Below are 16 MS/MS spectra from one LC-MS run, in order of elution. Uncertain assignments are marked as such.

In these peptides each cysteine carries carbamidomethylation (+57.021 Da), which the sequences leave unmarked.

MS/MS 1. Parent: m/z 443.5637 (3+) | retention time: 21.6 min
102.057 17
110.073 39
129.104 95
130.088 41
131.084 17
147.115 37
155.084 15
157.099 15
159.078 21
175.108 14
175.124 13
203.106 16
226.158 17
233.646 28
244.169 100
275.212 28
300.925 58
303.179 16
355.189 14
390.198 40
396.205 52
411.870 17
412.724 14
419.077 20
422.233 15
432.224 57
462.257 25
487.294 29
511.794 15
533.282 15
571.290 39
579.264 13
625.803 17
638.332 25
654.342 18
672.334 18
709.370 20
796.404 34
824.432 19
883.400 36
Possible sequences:
1. KASM(ox)VSAGDYKR (probable)
Formula: C55H93N17O19S; Monoisotopic mass: 1327.6554 Da; Matched intensity: 14%; Bonds covered: 5 of 11; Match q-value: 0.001; Species: Carnobacterium divergens; Precursor neutral mass: 1327.669 Da
What each peak is:
796.404 y(7)+
233.646 y(3)++
638.332 y(5)+
709.370 y(6)+
422.233 precursor-CH4SO+++
533.282 b(5)+
355.189 y(6)++
175.124 y(1)+

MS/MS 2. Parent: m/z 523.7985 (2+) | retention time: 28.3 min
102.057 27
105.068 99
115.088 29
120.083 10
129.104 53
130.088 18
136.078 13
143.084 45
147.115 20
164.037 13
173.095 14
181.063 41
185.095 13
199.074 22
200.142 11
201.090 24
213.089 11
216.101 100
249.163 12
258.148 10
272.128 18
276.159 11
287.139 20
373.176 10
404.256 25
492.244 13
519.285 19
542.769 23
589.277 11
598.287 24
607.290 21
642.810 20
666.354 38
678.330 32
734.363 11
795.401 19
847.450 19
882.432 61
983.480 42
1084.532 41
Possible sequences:
1. AKIEELSEK (probable)
Formula: C45H79N11O17; Monoisotopic mass: 1045.5655 Da; Matched intensity: 17%; Bonds covered: 4 of 8; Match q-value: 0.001; Species: Carnobacterium divergens; Precursor neutral mass: 1045.582 Da
What each peak is:
129.104 y(1)-H2O+
102.057 imm. E
147.115 y(1)+
847.450 y(7)+
130.088 y(1)-NH3+
734.363 y(6)+
276.159 y(2)+
200.142 b(2)+
258.148 y(2)-H2O+
Looks chimeric with: SQAAETTSEFDKEK (3+), giving b(2)+ 216.101, b(3)+ 287.139, y(3)+ 404.256, y(4)+ 519.285, y(5)+ 666.354, y(6)+ 795.401, y(7)+ 882.432, y(8)+ 983.480, y(9)+ 1084.532

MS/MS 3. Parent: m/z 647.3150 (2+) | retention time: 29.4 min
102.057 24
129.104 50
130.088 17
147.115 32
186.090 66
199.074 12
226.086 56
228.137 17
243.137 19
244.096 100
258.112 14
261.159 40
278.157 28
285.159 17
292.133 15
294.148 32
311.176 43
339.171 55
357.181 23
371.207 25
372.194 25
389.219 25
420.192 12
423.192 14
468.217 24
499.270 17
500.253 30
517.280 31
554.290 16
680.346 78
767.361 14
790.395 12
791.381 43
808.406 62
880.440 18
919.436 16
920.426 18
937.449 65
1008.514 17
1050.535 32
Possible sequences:
1. ENLEQYQQNK (secure)
Formula: C54H84N16O21; Monoisotopic mass: 1292.5997 Da; Matched intensity: 77%; Bonds covered: 8 of 9; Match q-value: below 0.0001; Species: Carnobacterium divergens; Precursor neutral mass: 1292.615 Da
What each peak is:
244.096 b(2)+
680.346 y(5)+
937.449 y(7)+
808.406 y(6)+
226.086 b(2)-H2O+
339.171 b(3)-H2O+
129.104 y(1)-H2O+
791.381 y(6)-NH3+
261.159 y(2)+
1050.535 y(8)+
147.115 y(1)+
517.280 y(4)+
500.253 y(4)-NH3+
389.219 y(3)+
372.194 y(3)-NH3+
371.207 y(3)-H2O+
468.217 b(4)-H2O+
102.057 a(1)+
357.181 b(3)+
243.137 LE internal
920.426 y(7)-NH3+
228.137 NL internal
499.270 y(4)-H2O+
130.088 y(1)-NH3+
919.436 y(7)-H2O+
292.133 QY internal
258.112 EQ internal
420.192 QYQ internal

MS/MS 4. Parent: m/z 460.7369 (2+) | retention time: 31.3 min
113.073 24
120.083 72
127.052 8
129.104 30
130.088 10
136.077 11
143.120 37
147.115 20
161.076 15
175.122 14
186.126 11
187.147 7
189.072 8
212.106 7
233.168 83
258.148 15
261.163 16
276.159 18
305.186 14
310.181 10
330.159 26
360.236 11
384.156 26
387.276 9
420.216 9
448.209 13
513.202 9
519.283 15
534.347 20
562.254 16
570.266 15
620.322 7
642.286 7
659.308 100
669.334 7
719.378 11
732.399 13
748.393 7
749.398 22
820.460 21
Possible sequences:
1. GMNVVDTGK (probable)
2. IFPNGDEK as its M+1 isotope (outside chance)
Formula: C37H65N11O14S; Monoisotopic mass: 919.4433 Da; Matched intensity: 18%; Bonds covered: 5 of 8; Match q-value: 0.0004; Species: Carnobacterium divergens; Precursor neutral mass: 919.459 Da
What each peak is (first sequence):
129.104 y(1)-H2O+
147.115 y(1)+
161.076 a(2)+
519.283 y(5)+
305.186 y(3)+
732.399 y(7)+
186.126 y(2)-H2O+
130.088 y(1)-NH3+
420.216 y(4)+
189.072 b(2)+

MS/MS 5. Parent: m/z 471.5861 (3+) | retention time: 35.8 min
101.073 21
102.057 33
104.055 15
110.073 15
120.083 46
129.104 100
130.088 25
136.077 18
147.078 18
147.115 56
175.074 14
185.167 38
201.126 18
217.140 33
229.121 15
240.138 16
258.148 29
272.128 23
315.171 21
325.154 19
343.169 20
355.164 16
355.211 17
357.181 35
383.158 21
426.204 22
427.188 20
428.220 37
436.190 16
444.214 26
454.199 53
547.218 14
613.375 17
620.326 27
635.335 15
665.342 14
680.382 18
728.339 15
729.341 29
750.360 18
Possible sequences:
1. SSQMLFNIHHAK (favoured)
Precursor neutral mass: 1411.736 Da
What each peak is:
147.115 y(1)+
120.083 imm. F
130.088 y(1)-NH3+
147.078 a(2)+
201.126 y(2)-NH3+
355.211 y(3)+
104.055 imm. M
110.073 imm. H
175.074 b(2)+

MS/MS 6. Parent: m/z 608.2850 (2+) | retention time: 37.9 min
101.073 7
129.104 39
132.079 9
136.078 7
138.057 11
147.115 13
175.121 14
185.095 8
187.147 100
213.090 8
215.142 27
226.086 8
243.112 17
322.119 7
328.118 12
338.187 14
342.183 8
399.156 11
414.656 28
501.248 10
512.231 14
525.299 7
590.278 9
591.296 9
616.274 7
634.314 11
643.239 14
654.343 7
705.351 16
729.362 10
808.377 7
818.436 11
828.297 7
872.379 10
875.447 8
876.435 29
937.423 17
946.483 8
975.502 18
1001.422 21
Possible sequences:
1. TIEGTAMSMM(ox)K (uncertain)
2. TIEGTAMSM(ox)MK (uncertain)
Precursor neutral mass: 1214.555 Da
What each peak is (first sequence):
187.147 a(2)+
129.104 y(1)-H2O+
215.142 b(2)+
1001.422 y(9)+
937.423 y(9)-CH4SO+
512.231 y(4)+
147.115 y(1)+
872.379 y(8)+
808.377 y(8)-CH4SO+

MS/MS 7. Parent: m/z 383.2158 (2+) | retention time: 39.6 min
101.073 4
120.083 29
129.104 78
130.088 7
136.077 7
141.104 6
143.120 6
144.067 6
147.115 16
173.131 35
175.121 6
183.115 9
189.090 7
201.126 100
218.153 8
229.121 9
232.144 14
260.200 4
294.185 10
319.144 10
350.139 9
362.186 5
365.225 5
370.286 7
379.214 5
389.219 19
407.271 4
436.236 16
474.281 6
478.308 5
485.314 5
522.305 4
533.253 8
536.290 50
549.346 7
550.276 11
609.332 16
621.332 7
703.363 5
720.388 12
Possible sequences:
1. DTAAFLK (favoured)
2. ADTAFLK (outside chance)
Precursor neutral mass: 764.417 Da
What each peak is (first sequence):
129.104 y(1)-H2O+
120.083 imm. F
147.115 y(1)+
189.090 a(2)+
549.346 y(5)+
130.088 y(1)-NH3+
478.308 y(4)+
407.271 y(3)+
260.200 y(2)+
Looks chimeric with: TVKVGINGFGR (3+), giving y(1)+ 175.121, b(2)+ 201.126, y(2)+ 232.144, y(3)+ 379.214, y(4)+ 436.236, b(5)+ 485.314, y(5)+ 550.276, y(7)+ 720.388

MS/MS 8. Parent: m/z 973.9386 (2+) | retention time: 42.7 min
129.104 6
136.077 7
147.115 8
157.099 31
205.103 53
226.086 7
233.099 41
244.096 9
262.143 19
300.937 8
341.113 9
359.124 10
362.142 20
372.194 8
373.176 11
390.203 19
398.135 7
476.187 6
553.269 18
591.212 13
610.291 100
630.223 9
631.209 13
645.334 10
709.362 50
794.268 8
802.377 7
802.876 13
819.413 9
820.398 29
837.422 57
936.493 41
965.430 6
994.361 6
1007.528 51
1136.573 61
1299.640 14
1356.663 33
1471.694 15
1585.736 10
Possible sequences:
1. TMENDGYEAVQVGYQDK (secure)
Formula: C82H123N21O32S; Monoisotopic mass: 1945.8364 Da; Matched intensity: 94%; Bonds covered: 15 of 16; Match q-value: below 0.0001; Species: Carnobacterium divergens; Precursor neutral mass: 1945.863 Da
What each peak is:
610.291 y(5)+
1136.573 y(10)+
837.422 y(7)+
205.103 a(2)+
1007.528 y(9)+
709.362 y(6)+
936.493 y(8)+
233.099 b(2)+
1356.663 y(12)+
157.099 VG internal
820.398 y(7)-NH3+
362.142 b(3)+
390.203 y(3)+
262.143 y(2)+
553.269 y(4)+
1471.694 y(13)+
1299.640 y(11)+
631.209 b(6)-NH3+
591.212 b(5)+
373.176 y(3)-NH3+
1585.736 y(14)+
359.124 END internal
244.096 EN internal
819.413 y(7)-H2O+
341.113 END-H2O internal
630.223 b(6)-H2O+
147.115 y(1)+
372.194 y(3)-H2O+
226.086 EN-H2O internal
136.077 imm. Y
476.187 b(4)+
129.104 y(1)-H2O+
994.361 b(9)-NH3+
965.430 precursor-NH3++

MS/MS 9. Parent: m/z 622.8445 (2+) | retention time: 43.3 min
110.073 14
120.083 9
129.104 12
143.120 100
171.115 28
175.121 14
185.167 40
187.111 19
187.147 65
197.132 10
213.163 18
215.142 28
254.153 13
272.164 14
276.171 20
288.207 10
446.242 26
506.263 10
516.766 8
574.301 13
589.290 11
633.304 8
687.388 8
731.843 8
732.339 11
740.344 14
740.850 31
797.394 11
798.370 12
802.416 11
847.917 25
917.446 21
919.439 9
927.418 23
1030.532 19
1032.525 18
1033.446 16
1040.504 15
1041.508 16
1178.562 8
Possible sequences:
1. VILDELHSYR (probable)
Formula: C56H89N15O17; Monoisotopic mass: 1243.6561 Da; Matched intensity: 16%; Bonds covered: 3 of 9; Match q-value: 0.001; Precursor neutral mass: 1243.674 Da
What each peak is:
185.167 a(2)+
1032.525 y(8)+
213.163 b(2)+
110.073 imm. H
175.121 y(1)+
919.439 y(7)+
516.766 y(8)++
Looks chimeric with: GITINTSHIEYETETR (3+), giving b(2)+ 171.115, b(3)+ 272.164, y(2)+ 276.171, y(4)+ 506.263, y(6)+ 798.370, y(7)+ 927.418, y(8)+ 1040.504

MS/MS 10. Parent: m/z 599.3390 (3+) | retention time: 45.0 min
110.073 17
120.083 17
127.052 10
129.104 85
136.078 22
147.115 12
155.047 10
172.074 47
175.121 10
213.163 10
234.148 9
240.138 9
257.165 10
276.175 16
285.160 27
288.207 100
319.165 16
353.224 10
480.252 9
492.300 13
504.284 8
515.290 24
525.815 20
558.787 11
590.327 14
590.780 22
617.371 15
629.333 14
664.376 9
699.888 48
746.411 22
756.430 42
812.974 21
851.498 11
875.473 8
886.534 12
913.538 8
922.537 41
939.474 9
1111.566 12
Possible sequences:
1. GNLIYRPVHEITDLR (secure)
Formula: C80H130N24O23; Monoisotopic mass: 1794.9741 Da; Matched intensity: 51%; Bonds covered: 9 of 14; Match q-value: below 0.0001; Species: Carnobacterium divergens; Precursor neutral mass: 1794.995 Da
What each peak is:
288.207 y(2)+
699.888 y(11)++
172.074 b(2)+
756.430 y(12)++
285.160 b(3)+
136.078 imm. Y
746.411 y(6)+
812.974 y(13)++
110.073 imm. H
617.371 y(5)+
590.327 b(10)++
155.047 b(2)-NH3+
257.165 a(3)+
175.121 y(1)+
504.284 y(4)+
913.538 b(8)+

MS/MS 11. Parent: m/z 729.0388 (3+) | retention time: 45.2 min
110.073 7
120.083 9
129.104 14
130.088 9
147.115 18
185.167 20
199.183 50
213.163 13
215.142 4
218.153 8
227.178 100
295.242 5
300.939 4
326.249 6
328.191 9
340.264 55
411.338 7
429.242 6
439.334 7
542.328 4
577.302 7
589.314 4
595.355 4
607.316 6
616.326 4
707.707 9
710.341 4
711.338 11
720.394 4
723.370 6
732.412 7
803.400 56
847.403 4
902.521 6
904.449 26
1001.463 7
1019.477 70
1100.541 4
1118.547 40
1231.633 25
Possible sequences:
1. GNDEAHTIGLGAM(ox)GLHTYLAK (probable)
Formula: C94H149N27O31S; Monoisotopic mass: 2184.0634 Da; Matched intensity: 19%; Bonds covered: 6 of 20; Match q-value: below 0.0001; Precursor neutral mass: 2184.095 Da
What each peak is:
1118.547 b(12)-H2O+
147.115 y(1)+
129.104 y(1)-H2O+
707.707 precursor-CH4SO+++
130.088 y(1)-NH3+
218.153 y(2)+
732.412 y(6)+
110.073 imm. H
902.521 y(8)+
595.355 y(5)+
589.314 y(11)++

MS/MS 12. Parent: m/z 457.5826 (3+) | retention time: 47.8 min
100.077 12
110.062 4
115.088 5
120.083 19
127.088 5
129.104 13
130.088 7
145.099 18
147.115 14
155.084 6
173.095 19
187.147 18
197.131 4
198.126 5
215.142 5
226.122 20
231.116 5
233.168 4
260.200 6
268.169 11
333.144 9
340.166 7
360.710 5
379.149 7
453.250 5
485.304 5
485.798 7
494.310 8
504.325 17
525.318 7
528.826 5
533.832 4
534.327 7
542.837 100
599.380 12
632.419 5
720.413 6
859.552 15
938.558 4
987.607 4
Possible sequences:
1. EFFLNPEHPIK (uncertain)
2. EFFINPEHPIK (outside chance)
Precursor neutral mass: 1369.726 Da
What each peak is (first sequence):
120.083 imm. F
147.115 y(1)+
129.104 y(1)-H2O+
494.310 y(4)+
130.088 y(1)-NH3+
260.200 y(2)+
720.413 y(6)+
360.710 y(6)++

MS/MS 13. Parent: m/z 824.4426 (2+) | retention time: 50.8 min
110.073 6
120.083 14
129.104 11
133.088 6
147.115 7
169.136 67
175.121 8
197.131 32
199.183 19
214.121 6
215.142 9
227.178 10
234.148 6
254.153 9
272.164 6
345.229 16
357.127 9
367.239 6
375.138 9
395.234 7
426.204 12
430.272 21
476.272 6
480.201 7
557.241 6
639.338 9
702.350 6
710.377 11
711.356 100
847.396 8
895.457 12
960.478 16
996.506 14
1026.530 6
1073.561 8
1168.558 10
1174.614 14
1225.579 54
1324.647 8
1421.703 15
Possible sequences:
1. LLPVGGDTGQAYMGIR (secure)
Formula: C72H118N20O22S; Monoisotopic mass: 1646.8450 Da; Matched intensity: 71%; Bonds covered: 11 of 15; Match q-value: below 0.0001; Precursor neutral mass: 1646.871 Da
What each peak is:
711.356 y(14)++
169.136 PV-CO internal
1225.579 y(12)+
197.131 PV internal
199.183 a(2)+
345.229 y(3)+
1421.703 y(14)+
996.506 y(9)+
895.457 y(8)+
426.204 PVGGD internal
710.377 y(6)+
227.178 b(2)+
1168.558 y(11)+
639.338 y(5)+
254.153 PVG internal
1324.647 y(13)+
175.121 y(1)+
702.350 y(14)-H2O++
476.272 y(4)+
214.121 VGG internal
367.239 LPVG internal

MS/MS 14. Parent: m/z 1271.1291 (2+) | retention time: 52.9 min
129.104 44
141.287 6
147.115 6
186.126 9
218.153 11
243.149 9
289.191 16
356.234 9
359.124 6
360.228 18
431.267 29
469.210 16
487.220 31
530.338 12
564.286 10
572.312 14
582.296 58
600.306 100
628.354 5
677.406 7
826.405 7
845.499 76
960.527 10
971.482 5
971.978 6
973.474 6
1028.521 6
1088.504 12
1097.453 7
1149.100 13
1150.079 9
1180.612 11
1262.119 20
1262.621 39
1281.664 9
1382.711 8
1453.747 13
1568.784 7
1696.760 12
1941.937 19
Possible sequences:
1. EDGGKLPEFDATTGYDPAFVAAAAK (secure)
Formula: C114H169N27O39; Monoisotopic mass: 2540.2071 Da; Matched intensity: 94%; Bonds covered: 19 of 24; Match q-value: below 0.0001; Species: Carnobacterium divergens; Precursor neutral mass: 2540.244 Da
What each peak is:
600.306 b(6)+
845.499 y(9)+
582.296 b(6)-H2O+
129.104 y(1)-H2O+
1262.621 precursor-NH3++
487.220 b(5)+
431.267 y(5)+
1262.119 precursor-H2O++
1941.937 y(19)+
360.228 y(4)+
289.191 y(3)+
469.210 b(5)-H2O+
572.312 a(6)+
1149.100 y(23)++
1453.747 y(15)+
530.338 y(6)+
1696.760 b(16)+
1088.504 b(10)+
1180.612 y(12)+
218.153 y(2)+
960.527 y(10)+
186.126 GK internal
1281.664 y(13)+
356.234 GGKL internal
243.149 GGK internal
1382.711 y(14)+
1568.784 y(16)+
826.405 b(8)+
677.406 y(7)+
973.474 b(9)+
971.978 y(19)++ iso1
147.115 y(1)+
359.124 b(4)+
971.482 y(19)++

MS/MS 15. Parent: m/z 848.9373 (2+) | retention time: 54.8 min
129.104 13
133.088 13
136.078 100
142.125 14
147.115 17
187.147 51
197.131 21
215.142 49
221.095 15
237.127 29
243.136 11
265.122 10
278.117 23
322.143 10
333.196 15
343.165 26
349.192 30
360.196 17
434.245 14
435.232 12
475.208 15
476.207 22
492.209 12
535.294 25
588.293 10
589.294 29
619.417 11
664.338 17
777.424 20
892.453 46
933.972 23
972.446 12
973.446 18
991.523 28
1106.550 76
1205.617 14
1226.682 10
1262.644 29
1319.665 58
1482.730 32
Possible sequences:
1. ITYGGVDVDLETTWK (secure)
Formula: C77H117N17O26; Monoisotopic mass: 1695.8356 Da; Matched intensity: 75%; Bonds covered: 13 of 14; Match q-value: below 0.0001; Species: Carnobacterium divergens; Precursor neutral mass: 1695.860 Da
What each peak is:
136.078 imm. Y
1106.550 y(9)+
1319.665 y(12)+
187.147 a(2)+
215.142 b(2)+
892.453 y(7)+
1482.730 y(13)+
237.127 TY-CO internal
1262.644 y(11)+
991.523 y(8)+
535.294 y(4)+
278.117 YGG internal
197.131 b(2)-H2O+
777.424 y(6)+
147.115 y(1)+
664.338 y(5)+
360.196 b(3)-H2O+
221.095 YG internal
333.196 y(2)+
1205.617 y(10)+
434.245 y(3)+
129.104 y(1)-H2O+
435.232 b(4)+
243.136 LE internal
265.122 TY internal
322.143 TYG internal

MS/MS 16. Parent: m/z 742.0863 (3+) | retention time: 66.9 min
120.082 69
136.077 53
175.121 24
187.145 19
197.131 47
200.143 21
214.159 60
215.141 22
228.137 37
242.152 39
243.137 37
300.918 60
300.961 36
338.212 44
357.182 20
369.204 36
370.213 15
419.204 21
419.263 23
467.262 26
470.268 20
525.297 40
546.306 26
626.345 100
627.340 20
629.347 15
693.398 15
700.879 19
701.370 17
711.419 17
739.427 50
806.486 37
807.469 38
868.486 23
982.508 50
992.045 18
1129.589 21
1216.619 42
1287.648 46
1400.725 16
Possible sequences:
1. QLLELNIIASFNEITGVGHR (secure)
Formula: C99H162N28O30; Monoisotopic mass: 2223.2012 Da; Matched intensity: 80%; Bonds covered: 13 of 19; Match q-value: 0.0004; Species: Carnobacterium divergens; Precursor neutral mass: 2223.237 Da
What each peak is:
626.345 y(6)+
120.082 imm. F
214.159 a(2)+
739.427 y(7)+
982.508 y(9)+
197.131 IT-H2O internal
1287.648 y(12)+
338.212 b(3)-NH3+
1216.619 y(11)+
525.297 y(5)+
242.152 b(2)+
807.469 b(7)-NH3+
228.137 LN internal
243.137 LE internal
806.486 b(7)-H2O+
369.204 y(3)+
467.262 b(4)-NH3+
175.121 y(1)+
868.486 y(8)+
215.141 IT internal
1129.589 y(10)+
200.143 LN-CO internal
470.268 LELN internal
357.182 ELN internal
700.879 y(13)++
187.145 IT-CO internal
992.045 y(18)++
711.419 b(6)+
1400.725 y(13)+
370.213 y(7)++
693.398 b(6)-H2O+

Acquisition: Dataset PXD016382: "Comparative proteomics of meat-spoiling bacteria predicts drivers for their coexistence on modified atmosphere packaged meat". The sample: material: bacterial cells; medium: meat simulation medium; time: exponential growth phase. Proteins were cut into peptides with trypsin. Fragment spectra were generated by HCD and measured on Q Exactive HF-X.